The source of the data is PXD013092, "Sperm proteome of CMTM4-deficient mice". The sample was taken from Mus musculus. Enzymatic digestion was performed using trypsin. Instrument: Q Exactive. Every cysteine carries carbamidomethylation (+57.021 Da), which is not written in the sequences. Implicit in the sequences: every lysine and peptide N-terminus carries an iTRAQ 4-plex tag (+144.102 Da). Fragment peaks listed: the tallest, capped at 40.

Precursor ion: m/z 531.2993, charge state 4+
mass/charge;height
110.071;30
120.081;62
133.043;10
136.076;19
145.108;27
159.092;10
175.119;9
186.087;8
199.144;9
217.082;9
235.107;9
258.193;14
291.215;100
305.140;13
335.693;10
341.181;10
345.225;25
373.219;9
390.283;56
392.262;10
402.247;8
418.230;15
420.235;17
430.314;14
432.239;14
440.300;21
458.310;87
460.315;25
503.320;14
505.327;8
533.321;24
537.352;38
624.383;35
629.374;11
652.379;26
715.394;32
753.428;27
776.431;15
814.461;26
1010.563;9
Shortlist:
* LSIPCVLGQSGITDFVK	secure
Modifications: only the fixed ones; Calculated monoisotopic mass: 2121.1747 Da; Explained intensity: 65%; Bond coverage: 11 of 16; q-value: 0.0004; Protein match: L-lactate dehydrogenase C chain (Ldhc, P00342); Species: Mus musculus; Precursor neutral mass: 2121.168 Da; Peptide ends: one end was not made by the enzyme; Order not fixed by the main ion series: P4-C5, L7-Q9, S10-I12
Peak assignments: 291.22 [y1 +K]; 390.28 [y2 +V]; 537.35 [y3 +F]; 652.38 [y4 +D]; 753.43 [y5 +T]; 1010.56 [y8 +SGI]; 258.19 [b1 +L]; 345.23 [b2 +S]; 458.31 [b3 +I]; 715.39 [b5 +PC]; 814.46 [b6 +V]; 440.30 [b3-H2O]; 430.31 [a3]; 186.09 [internal GQ]; 217.08 [internal TD]; 120.08 [immonium F]; 133.04 [immonium C(cam)]; 145.11 [cleaved tag]